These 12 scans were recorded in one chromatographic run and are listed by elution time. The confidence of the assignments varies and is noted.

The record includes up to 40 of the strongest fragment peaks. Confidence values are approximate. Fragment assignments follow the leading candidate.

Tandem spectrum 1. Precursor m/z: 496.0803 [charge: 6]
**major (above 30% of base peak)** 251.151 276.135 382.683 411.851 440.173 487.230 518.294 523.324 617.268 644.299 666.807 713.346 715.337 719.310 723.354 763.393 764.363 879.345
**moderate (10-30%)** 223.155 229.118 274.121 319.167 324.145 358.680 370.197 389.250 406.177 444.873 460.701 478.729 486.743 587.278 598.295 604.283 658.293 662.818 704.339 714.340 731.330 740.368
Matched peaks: none made
Top candidate: unidentified

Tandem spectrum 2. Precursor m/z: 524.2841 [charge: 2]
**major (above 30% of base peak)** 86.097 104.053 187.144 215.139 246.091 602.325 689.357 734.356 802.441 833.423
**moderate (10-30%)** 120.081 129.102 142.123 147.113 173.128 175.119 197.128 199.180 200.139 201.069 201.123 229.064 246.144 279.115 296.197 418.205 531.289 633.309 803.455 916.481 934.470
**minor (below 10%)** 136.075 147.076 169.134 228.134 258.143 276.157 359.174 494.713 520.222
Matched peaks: 86.097 -> immonium L/I; 129.102 -> y1-H2O; 147.113 -> y1; 173.128 -> int(TV-CO); 187.144 -> a2; 197.128 -> b2-H2O; 201.123 -> int(TV); 215.139 -> b2; 258.143 -> y2-H2O; 276.157 -> y2; 296.197 -> b3-H2O; 520.222 -> y4; 633.309 -> y5; 734.356 -> y6; 833.423 -> y7; 934.470 -> y8
Top candidate: LTVTLDEEK (prob. 0.99)
Error: +3.9 ppm; Matched intensity: 46%; Residues whose order the peaks leave open: D6-E7
Another precursor seems to contribute: MNLSAIQDR, 2+, precursor 524.27. Ions: 175.119 -> y1; 246.091 -> b2; 359.174 -> b3; 418.205 -> y3; 531.289 -> y4; 602.325 -> y5; 689.357 -> y6; 802.441 -> y7; 916.481 -> y8

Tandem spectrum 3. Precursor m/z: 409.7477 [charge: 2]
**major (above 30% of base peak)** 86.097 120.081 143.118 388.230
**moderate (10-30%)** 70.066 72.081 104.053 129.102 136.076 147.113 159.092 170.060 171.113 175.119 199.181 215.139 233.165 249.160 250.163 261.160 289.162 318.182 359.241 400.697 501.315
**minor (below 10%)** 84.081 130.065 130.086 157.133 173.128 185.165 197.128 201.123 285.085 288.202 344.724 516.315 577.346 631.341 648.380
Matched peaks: 86.097 -> immonium L/I; 120.081 -> immonium F; 143.118 -> a2; 171.113 -> b2; 175.119 -> y1; 288.202 -> y2; 577.346 -> y5; 648.380 -> y6
Top candidate: GLAAAFIR (prob. 0.50) / none of these (prob. 0.50)

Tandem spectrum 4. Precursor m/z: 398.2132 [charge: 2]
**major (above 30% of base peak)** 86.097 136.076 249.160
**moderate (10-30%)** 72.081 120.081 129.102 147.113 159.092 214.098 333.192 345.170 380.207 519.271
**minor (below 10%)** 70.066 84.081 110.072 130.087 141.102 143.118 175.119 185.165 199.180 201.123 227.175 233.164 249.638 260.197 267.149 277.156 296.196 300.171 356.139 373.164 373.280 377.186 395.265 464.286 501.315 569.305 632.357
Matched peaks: none made
Top candidate: none found

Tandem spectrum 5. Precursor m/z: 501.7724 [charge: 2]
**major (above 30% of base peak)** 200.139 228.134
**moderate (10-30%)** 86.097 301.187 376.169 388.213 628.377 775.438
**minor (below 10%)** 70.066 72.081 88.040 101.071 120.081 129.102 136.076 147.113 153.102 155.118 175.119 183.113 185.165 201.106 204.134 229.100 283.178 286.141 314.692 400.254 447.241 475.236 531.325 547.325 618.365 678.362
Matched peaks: 70.066 -> immonium P; 72.081 -> immonium V; 86.097 -> immonium L/I; 120.081 -> immonium F; 129.102 -> y1-H2O; 147.113 -> y1; 200.139 -> a2; 201.106 -> int(PM-CO); 204.134 -> y2; 228.134 -> b2; 229.100 -> int(PM); 283.178 -> y3-H2O; 301.187 -> y3; 376.169 -> int(PMF); 388.213 -> y7++; 400.254 -> y4; 475.236 -> int(PMFV); 547.325 -> y5; 678.362 -> y6
Top candidate: NLPMFVPGK (prob. 0.90)
Error: -6.6 ppm; Matched intensity: 72%; Residues whose order the peaks leave open: N1-L2

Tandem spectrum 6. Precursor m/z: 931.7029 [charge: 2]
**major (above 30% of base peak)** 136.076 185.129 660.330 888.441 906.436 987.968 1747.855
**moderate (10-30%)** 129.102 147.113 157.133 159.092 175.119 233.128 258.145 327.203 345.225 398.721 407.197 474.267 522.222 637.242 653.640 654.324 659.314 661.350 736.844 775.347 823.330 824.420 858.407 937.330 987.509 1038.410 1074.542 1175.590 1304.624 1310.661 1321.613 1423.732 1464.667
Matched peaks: none made
Top candidate: no reliable match

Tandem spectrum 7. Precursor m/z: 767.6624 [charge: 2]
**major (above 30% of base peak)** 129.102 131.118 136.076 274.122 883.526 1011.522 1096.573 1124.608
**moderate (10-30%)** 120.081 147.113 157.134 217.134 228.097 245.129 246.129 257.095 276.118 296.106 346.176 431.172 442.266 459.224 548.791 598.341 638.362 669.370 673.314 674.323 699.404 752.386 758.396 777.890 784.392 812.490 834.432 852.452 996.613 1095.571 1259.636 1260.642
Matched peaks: none made
Top candidate: unassigned

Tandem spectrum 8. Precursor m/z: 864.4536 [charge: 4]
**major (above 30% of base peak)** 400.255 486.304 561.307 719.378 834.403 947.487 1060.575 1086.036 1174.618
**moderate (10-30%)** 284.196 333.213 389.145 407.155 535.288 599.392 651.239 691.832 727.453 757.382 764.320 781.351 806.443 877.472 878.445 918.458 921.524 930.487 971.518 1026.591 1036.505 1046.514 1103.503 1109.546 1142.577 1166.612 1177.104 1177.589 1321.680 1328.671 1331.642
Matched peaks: 284.196 -> int(AVL); 486.304 -> y4; 599.392 -> y5; 727.453 -> y6; 971.518 -> y8; 1036.505 -> b18++; 1086.036 -> b19++; 1142.577 -> b20++; 1177.104 -> b21-H2O++; 1177.589 -> b21-NH3++
Top candidate: KVEPIVLEYFENGDTHEAVLSIDEQIPLTR (prob. 0.90)
Error: +5.4 ppm; Matched intensity: 26%; Residues whose order the peaks leave open: K1-A18, S21-I22, D23-E24, P27-R30

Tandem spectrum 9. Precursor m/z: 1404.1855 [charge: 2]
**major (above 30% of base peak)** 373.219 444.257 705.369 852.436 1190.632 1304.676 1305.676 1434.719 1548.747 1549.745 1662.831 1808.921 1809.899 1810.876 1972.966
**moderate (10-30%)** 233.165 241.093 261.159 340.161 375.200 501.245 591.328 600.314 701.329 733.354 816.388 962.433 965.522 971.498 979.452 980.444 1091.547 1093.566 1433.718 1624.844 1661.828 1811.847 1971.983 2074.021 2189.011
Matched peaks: none made
Top candidate: no confident match

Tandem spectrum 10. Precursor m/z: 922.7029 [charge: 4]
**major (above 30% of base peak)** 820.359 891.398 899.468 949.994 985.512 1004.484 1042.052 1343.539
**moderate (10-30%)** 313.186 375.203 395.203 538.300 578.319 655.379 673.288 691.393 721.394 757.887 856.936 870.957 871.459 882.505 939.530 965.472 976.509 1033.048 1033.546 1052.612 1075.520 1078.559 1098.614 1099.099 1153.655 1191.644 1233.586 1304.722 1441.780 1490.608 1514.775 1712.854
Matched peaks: none made
Top candidate: no peptide assigned

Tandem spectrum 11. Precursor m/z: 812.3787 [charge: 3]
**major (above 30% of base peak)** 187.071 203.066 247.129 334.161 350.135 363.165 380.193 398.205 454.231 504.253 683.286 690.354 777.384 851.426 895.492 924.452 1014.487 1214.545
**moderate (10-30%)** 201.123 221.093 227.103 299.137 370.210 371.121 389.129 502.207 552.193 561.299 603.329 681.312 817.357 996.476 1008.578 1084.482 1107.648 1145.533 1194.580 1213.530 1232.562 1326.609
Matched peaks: none made
Top candidate: unknown
Several fragments fit a peptide of similar m/z: LPLDTLQNLVLEC(+57.02)FSSVTNNR, 3+, precursor 811.75. Ions: 504.253 -> y4; 690.354 -> y6; 777.384 -> y7; 895.492 -> b8; 924.452 -> y8; 1008.578 -> b9; 1084.482 -> y9; 1107.648 -> b10; 1213.530 -> y10; 1326.609 -> y11

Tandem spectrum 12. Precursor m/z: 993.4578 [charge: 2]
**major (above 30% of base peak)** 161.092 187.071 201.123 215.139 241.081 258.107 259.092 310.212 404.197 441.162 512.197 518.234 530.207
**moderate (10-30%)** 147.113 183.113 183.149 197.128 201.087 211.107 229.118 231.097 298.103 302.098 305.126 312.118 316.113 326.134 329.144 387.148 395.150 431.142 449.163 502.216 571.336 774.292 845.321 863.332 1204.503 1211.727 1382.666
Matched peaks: none made
Top candidate: no confident match

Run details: Material from Psylliodes chrysocephalus was analysed. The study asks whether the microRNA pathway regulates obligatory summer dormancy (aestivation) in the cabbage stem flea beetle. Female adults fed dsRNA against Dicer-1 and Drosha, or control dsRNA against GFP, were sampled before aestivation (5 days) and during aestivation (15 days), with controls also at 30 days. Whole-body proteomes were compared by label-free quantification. The sample: material: whole body, adult females (pool of 4). The digest was prepared with trypsin. Spectra were acquired by HCD fragmentation; the instrument was Q Exactive.